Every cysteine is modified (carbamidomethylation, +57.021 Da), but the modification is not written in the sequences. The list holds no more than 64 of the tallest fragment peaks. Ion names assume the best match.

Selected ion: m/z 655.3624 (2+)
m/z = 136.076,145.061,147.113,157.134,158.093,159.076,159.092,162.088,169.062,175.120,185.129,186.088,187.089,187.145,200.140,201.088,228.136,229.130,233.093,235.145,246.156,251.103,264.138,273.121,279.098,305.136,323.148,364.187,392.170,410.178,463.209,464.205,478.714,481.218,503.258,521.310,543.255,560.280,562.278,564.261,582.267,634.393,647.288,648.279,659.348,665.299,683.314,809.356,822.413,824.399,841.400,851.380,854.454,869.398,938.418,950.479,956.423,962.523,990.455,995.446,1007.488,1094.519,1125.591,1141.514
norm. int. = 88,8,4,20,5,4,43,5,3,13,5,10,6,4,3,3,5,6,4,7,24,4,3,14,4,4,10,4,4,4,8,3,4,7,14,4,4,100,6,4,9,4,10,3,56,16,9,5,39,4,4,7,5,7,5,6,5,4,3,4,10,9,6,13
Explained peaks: 147.113 y1, 521.310 y4, 634.393 y5, 962.523 y8, 1125.591 y9, 185.129 b2, 157.134 a2, 136.076 imm Y
Leading candidate: AIYDNVINIFK
Match probability: 95%
Alternative assignments: none
Precursor mass error: +1.9 ppm; Intensity explained: 19%; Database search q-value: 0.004; Precursor neutral mass: 1308.710 Da; Order taken from the database: A1-I2, D4-V6, N8-F10
Likely interfering peptide: NAHSATTWSGQYVGGAEAR (3+), giving 175.120 y1, 186.088 b2, 246.156 y2, 323.148 b3, 410.178 b4, 481.218 b5, 503.258 y5, 560.280 y6, 582.267 b6, 659.348 y7, 683.314 b7, 822.413 y8, 869.398 b8, 956.423 b9, 1007.488 y10, 1094.519 y11

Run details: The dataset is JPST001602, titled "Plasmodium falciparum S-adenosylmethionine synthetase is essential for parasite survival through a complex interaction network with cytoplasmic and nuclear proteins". Experimental condition: organism: Plasmodium falciparum; strain: NF54; extract: streptavidin pull-down of biotinylated proteins; method: nanoLC-MS/MS Orbitrap Exploris 480 DDA positive mode. The proteins underwent trypsin digestion. The technique used to fragment the peptides was HCD.